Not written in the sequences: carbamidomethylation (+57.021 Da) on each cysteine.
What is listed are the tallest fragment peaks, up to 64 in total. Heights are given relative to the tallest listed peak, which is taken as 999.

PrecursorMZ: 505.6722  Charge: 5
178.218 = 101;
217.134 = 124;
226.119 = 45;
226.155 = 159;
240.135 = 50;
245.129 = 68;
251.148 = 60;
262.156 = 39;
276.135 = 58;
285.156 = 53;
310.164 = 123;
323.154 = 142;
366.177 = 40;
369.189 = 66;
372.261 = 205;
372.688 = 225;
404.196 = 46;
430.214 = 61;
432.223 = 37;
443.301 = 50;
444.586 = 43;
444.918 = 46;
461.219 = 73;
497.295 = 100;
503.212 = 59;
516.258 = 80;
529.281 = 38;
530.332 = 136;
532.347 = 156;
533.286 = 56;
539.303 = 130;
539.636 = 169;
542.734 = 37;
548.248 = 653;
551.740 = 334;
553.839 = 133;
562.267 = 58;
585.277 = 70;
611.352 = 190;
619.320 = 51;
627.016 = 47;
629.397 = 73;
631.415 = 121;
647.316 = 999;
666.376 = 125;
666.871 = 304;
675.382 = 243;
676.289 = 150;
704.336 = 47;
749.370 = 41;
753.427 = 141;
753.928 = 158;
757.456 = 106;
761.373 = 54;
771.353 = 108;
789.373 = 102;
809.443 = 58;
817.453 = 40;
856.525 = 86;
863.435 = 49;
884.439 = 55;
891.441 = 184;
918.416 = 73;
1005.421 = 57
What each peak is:
ion	m/z
y3	372.261
y4	443.301
y5	530.332
y6	629.397
y7	757.456
y8	856.525
y9++	497.295
y10++	553.839
y11++	611.352
y12++	675.382
y14++	753.427
y15++	817.453
b4	548.248
b5	647.316
b6++	372.688
b7	891.441
b15++	884.439
y12-H2O++	666.376
y12-NH3++	666.871
a5	619.320
internal-PF-CO	217.134
internal-PK	226.155
internal-PF	245.129
internal-LH	251.148
internal-FQ	276.135
internal-QGV	285.156
internal-DLH	366.177
internal-FQGV	432.223
internal-PFQGV	529.281
y14++ iso1	753.928
Putative peptide: FREDVPFQGVQDLHVQVSAPKK (confident, 99%)
PTMs: none | Elemental formula: C114H178N32O33 | Monoisotopic mass: 2523.3234 Da | Intensity explained: 63% | Bonds covered: 15 of 21 | Source protein: Complement C3 (LOC714514, A0A5F7ZKP5) | Residues: 1369-1390 | Taxon: Macaca mulatta | Precursor neutral mass: 2523.325 Da | Residues the ladder does not order: F1-D4, G9-V10, P20-K22

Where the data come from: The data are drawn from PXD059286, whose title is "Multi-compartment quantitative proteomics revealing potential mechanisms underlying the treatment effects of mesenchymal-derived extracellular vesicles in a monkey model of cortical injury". The sample was prepared from Macaca mulatta. Experimental condition: material: depleted plasma; health: cortical injury of primary motor cortex; time: 14 days after injury (before second infusion). The digest was prepared with trypsin. Spectra were acquired by HCD fragmentation; the instrument was Orbitrap Fusion Lumos.